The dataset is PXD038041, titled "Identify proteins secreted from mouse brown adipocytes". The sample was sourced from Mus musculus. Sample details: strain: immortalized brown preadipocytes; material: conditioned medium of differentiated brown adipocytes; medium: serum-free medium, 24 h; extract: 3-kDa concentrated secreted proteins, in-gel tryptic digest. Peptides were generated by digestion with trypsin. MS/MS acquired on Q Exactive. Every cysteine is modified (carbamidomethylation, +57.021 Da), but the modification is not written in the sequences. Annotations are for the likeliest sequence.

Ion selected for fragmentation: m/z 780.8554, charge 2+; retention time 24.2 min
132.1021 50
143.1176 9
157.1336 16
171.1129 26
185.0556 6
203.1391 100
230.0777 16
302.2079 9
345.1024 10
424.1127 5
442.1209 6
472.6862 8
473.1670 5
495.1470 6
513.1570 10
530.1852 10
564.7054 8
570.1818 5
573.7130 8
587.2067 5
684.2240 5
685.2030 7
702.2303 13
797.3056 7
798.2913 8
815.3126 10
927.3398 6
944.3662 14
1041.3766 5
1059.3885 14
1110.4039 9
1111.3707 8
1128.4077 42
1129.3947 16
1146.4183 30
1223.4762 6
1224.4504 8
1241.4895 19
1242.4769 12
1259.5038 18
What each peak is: y1 (132.1021) | y2 (203.1391) | y3 (302.2079) | b2 (230.0777) | b3 (345.1024) | b6 (530.1852) | b7 (587.2067) | b8 (702.2303) | b9 (815.3126) | b10 (944.3662) | b11 (1059.3885) | b12 (1146.4183) | b13 (1259.5038) | b5-NH3 (442.1209) | b6-NH3 (513.1570) | b7-NH3 (570.1818) | b8-H2O (684.2240) | b8-NH3 (685.2030) | b9-H2O (797.3056) | b9-NH3 (798.2913) | b10-NH3 (927.3398) | b11-H2O (1041.3766) | b12-H2O (1128.4077) | b12-NH3 (1129.3947) | b13-H2O (1241.4895) | b13-NH3 (1242.4769) | VA-CO internal (143.1176) | VA internal (171.1129)
Interpretation: DNDGGAGDLEDSLVAL (near certain)
PTMs: none | Calculated mass: 1559.6951 Da | Precursor error: +0.7 ppm | Cleavages seen: 12 of 15 | Organism: Mus musculus | Observed mass: 1559.696 Da | Stretches of unproven order: D1-N2, G4-A6